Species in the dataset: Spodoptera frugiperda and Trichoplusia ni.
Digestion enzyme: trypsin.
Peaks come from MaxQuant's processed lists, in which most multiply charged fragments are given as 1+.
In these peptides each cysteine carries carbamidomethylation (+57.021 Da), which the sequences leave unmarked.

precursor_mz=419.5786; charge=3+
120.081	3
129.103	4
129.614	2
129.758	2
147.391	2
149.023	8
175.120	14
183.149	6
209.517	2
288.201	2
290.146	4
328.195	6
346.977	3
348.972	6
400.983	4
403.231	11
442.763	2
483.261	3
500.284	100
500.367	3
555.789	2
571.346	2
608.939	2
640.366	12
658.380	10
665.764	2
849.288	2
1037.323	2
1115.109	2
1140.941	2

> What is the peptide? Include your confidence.
KLSLESVPLDR (99%)

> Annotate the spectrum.
175.120	y1
290.146	y2
403.231	y3
483.261	y4-NH3
500.284	y4
571.346	b5
640.366	b6-H2O
658.380	b6

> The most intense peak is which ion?
The signal at m/z 500.284 is annotated y4: the last 4 residues (PLDR), charge 1+.

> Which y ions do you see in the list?
y1, y2, y3 and y4.